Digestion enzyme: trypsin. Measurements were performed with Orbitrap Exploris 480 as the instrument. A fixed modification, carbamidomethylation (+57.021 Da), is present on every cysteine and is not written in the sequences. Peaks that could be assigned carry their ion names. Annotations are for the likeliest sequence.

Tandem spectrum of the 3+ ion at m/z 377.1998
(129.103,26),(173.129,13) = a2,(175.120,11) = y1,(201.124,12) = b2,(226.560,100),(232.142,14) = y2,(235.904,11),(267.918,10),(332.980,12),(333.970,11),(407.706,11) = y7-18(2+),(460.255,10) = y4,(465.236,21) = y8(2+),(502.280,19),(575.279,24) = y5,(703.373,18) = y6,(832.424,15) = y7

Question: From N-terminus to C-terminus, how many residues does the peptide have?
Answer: It has 10 residues.

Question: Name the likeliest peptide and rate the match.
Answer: ISPEKDVEGR
Match probability: 0.99

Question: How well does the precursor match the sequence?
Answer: From the calculated m/z, 377.1998, an error of +0.1 ppm follows.

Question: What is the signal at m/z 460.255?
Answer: At m/z 460.255 the ion is y4, which denotes the last 4 residues (VEGR), charge 1+.

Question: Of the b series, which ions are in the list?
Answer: b2.